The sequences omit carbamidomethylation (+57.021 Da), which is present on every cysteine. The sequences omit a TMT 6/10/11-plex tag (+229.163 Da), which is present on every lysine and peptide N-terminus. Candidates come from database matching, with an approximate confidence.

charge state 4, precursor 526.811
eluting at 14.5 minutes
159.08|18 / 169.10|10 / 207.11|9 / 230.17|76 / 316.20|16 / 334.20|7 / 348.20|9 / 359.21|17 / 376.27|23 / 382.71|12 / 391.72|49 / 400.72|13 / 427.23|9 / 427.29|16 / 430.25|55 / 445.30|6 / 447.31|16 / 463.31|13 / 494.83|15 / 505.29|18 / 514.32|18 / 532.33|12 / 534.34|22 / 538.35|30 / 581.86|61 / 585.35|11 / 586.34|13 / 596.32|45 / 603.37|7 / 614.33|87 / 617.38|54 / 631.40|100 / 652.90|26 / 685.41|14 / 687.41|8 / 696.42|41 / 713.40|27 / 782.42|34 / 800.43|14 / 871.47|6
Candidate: EAPSVSAASSKPSAK (near certain)
PTMs: only the fixed ones
Formula: C83[13C]12H161N20[15N]3O29
Theoretical neutral mass: 2103.2144 Da
Share of listed intensity explained: 86%
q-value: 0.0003
Assignments:
631.40,y4
614.33,b4
230.17,intact tag
581.86,y7^2
430.25,b2
617.38,y8^2
596.32,b4-H2O
696.42,y10^2
782.42,b6-H2O
538.35,y6^2
713.40,b5
652.90,y9^2
376.27,y1
534.34,y3
514.32,SSK-H2O internal
159.08,SA internal
359.21,b1
447.31,y2
316.20,y4^2
427.29,SK-H2O internal
494.83,y5^2
685.41,a5
800.43,b6
586.34,a4
532.33,SSK internal
169.10,AP internal
687.41,y10-H2O^2
603.37,ASSK internal
871.47,b7
445.30,SK internal

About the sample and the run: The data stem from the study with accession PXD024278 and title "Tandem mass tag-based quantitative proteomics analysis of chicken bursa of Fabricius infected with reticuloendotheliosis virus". Sampled organism(s): Gallus gallus. Bursa ground in liquid nitrogen, TCA/acetone precipitation, SDS lysis, trypsin digestion, TMT labelling and pooling, high-pH reversed-phase fractionation into 6 fractions; nanoLC (EASY-nLC 1000) Q Exactive Plus DDA. The sample was digested using trypsin. For these measurements the instrument was Q Exactive Plus and fragmentation was done by HCD.